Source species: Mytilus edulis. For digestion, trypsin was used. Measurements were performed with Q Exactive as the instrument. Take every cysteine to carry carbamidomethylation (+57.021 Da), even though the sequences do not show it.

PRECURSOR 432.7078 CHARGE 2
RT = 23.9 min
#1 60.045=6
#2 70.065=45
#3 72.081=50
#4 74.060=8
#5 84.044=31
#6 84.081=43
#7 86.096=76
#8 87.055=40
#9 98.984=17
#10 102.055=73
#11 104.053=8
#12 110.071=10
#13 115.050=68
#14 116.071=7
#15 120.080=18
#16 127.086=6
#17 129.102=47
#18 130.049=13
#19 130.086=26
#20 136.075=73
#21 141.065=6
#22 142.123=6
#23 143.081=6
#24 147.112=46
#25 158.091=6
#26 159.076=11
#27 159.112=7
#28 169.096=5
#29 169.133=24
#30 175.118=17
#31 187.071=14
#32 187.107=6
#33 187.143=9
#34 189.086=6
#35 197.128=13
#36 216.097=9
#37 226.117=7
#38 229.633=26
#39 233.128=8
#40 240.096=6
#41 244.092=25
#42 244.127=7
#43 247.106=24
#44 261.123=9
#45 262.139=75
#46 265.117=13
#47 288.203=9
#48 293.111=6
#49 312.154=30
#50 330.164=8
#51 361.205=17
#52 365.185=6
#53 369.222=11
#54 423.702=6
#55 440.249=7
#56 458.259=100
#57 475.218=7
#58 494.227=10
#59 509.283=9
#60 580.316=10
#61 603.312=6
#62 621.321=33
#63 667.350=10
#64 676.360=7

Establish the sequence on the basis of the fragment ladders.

With a charge of 2+, the precursor at m/z 432.7078 amounts to 863.401 Da as a neutral molecule.

y series, C-terminal residue first, counted from water plus a proton (19.018):
y1 147.112: +128.094 = K
y2 262.139: +115.027 = D
y3 361.205: +99.066 = V
y4 458.259: +97.054 = P
y5 621.321: +163.062 = Y
MH+ exceeds the last y ion by 243.09, corresponding to a gap (could be D + Q, or E + N, or G + W, in either order)

The b series is read from the N-terminus and starts from a proton (1.007):
b? 115.050: +114.043 = a gap consistent with N, or G + G
b? 244.092: +129.042 = E

Combined: [114.043 Da]EYPVDK. These steps give only the mass of each gap.

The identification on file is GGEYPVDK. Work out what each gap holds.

GG weighs 114.043, for the gap of 114.043.
Total: 863.402 Da calculated, 863.401 Da from the precursor.

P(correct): 99%
Peak assignments:
- immonium P, 70.065
- immonium V, 72.081
- immonium E-H2O, 84.044
- immonium K-NH3, 84.081
- a2, 87.055
- immonium E, 102.055
- b2, 115.050
- y1-H2O, 129.102
- y1-NH3, 130.086
- immonium Y, 136.075
- y1, 147.112
- int. GE-CO, 159.076
- int. PV-CO, 169.133
- int. GE, 187.071
- int. PV, 197.128
- a3, 216.097
- y4++, 229.633
- int. YP-CO, 233.128
- b3, 244.092
- y2-H2O, 244.127
- int. YP, 261.123
- y2, 262.139
- int. EY-CO, 265.117
- int. EY, 293.111
- int. PVD, 312.154
- y3, 361.205
- precursor-H2O++, 423.702
- y4-H2O, 440.249
- y4, 458.259
- int. YPVD, 475.218
- y5-H2O, 603.312
- y5, 621.321